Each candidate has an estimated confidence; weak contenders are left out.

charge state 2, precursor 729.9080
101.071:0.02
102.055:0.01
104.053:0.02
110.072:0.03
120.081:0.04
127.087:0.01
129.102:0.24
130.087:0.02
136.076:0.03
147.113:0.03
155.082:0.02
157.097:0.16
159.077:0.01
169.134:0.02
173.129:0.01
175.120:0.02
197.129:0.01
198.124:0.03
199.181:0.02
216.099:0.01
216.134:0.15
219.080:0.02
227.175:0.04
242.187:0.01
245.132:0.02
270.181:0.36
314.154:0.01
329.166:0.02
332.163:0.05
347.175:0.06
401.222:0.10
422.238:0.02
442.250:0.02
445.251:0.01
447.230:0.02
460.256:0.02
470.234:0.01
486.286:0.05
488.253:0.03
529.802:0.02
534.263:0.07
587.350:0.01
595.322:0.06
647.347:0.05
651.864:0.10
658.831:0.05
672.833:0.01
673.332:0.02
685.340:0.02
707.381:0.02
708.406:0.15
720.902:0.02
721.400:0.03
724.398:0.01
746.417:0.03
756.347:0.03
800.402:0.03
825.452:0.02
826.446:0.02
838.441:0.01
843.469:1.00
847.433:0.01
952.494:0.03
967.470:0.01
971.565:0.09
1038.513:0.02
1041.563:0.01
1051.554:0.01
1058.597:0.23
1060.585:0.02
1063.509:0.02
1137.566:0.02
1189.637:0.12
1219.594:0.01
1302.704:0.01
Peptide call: [+43.0058]-ILMSKPVLSGGTGR (0.99)
Modifications: carbamylation on the N-terminus | Monoisotopic mass: 1457.8024 Da | Mass error: -0.7 ppm | Matched intensity: 80% | Source protein: MYND-type zinc finger-containing chromatin reader ZMYND8 (ZMYND8, Q9ULU4) | Organism: Homo sapiens | Residues whose order the peaks leave open: G10-G13
Peak identities:
mz,ion
104.05,immonium M
129.10,a(1)+
157.10,b(1)+
159.08,internal GT
169.13,internal PV-CO
175.12,y(1)+
197.13,internal PV
198.12,internal SK-H2O
216.10,internal GGT
216.13,internal SK
219.08,internal MS
242.19,a(2)+
245.13,internal LM
270.18,b(2)+
314.15,internal LMS-H2O
329.17,internal MSK-H2O
332.16,internal LMS
347.18,internal MSK
401.22,b(3)+
422.24,y(9)++
447.23,y(5)+
460.26,a(4)+
486.29,y(10)++
488.25,b(4)+
529.80,y(11)++
534.26,y(6)+
595.32,y(12)++
647.35,y(7)+
651.86,y(13)++
720.90,parent-H2O++
721.40,parent-NH3++
746.42,y(8)+
825.45,y(9)-H2O+
826.45,y(9)-NH3+
843.47,y(9)+
971.57,y(10)+
1041.56,y(11)-NH3+
1058.60,y(11)+
1189.64,y(12)+

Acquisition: Source organism: Homo sapiens. Sample details: strain: U2OS; treatment: hydroxyurea; time: 24 h; extract: His10-SUMO-2 conjugate purification (denaturing). Proteins were proteolysed with trypsin. The method of fragmentation was HCD.